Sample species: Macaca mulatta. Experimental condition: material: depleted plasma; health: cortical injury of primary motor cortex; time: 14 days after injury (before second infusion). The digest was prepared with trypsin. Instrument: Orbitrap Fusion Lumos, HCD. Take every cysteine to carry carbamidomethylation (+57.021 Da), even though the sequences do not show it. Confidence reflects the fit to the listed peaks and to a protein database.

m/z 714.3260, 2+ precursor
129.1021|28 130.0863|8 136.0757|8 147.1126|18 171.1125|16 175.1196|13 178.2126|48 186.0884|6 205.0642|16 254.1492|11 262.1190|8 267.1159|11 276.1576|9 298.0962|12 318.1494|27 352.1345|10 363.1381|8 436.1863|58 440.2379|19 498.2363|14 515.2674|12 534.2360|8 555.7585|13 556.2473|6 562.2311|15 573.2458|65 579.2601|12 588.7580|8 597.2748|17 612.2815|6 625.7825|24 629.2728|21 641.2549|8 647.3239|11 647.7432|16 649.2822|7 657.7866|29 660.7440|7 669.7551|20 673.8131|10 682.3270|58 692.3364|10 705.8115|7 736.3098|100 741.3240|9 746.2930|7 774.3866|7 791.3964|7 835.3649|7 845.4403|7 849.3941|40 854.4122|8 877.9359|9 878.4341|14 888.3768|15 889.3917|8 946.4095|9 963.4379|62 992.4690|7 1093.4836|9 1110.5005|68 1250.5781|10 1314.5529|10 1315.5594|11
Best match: LGM(ox)FNIYHCEK, 99%
Modifications: oxidation on M3
Intensity explained: 70%
Backbone bonds with an ion: 10 of 10
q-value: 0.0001
Neutral mass: 1426.637 Da
Stretches of unproven order: none
Peak identities:
| m/z | ion |
|---|---|
| 147.1126 | y1 |
| 276.1576 | y2 |
| 436.1863 | y3 |
| 573.2458 | y4 |
| 736.3098 | y5 |
| 849.3941 | y6 |
| 963.4379 | y7 |
| 1110.5005 | y8 |
| 555.7585 | y8++ |
| 629.2728 | y9++ |
| 1314.5529 | y10 |
| 657.7866 | y10++ |
| 171.1125 | b2 |
| 318.1494 | b3 |
| 579.2601 | b5 |
| 692.3364 | b6 |
| 992.4690 | b8 |
| 129.1021 | y1-H2O |
| 130.0863 | y1-NH3 |
| 946.4095 | y7-NH3 |
| 1093.4836 | y8-NH3 |
| 597.2748 | y9-CH4SO++ |
| 625.7825 | y10-CH4SO++ |
| 254.1492 | b3-CH4SO |
| 562.2311 | b5-NH3 |
| 682.3270 | p-CH4SO++ |
| 705.8115 | p-NH3++ |
| 205.0642 | internal-GM(ox) |
| 262.1190 | internal-FN |
| 298.0962 | internal-HC |
| 352.1345 | internal-GM(ox)F |
| 136.0757 | immonium Y |
| 1315.5594 | y10 isotope |